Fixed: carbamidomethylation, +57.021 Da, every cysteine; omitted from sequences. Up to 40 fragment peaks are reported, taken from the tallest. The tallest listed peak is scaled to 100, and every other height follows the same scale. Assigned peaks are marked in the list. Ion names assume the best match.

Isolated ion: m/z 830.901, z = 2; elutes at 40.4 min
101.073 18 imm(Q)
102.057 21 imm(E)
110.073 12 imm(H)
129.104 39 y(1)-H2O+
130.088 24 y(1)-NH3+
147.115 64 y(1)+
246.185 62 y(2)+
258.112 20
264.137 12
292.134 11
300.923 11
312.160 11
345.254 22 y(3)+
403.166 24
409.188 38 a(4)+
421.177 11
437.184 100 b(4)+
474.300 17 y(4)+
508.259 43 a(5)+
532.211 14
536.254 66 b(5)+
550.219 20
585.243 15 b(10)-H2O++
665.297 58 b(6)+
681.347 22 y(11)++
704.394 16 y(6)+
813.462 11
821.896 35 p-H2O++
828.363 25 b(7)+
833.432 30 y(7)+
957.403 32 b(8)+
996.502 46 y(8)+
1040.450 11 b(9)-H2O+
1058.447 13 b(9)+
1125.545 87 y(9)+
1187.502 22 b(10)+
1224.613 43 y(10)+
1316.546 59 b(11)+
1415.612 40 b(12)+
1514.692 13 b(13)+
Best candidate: (pyro)-QTSHVEYETEEVVK - 99%
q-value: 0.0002 | Protein match: Cell division protein FtsA (ftsA, A0AAW9K7F0) | Protein's organism: Carnobacterium maltaromaticum | Observed mass: 1659.787 Da | Residues the ladder does not order: Q1-S3

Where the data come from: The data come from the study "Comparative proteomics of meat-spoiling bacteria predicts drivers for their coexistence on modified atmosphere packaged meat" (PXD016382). Recorded for this sample: material: bacterial cells; medium: meat simulation medium; time: exponential growth phase. Peptides were produced with trypsin as the protease. The peptide ions were fragmented by HCD; the mass spectrometer was Q Exactive HF-X.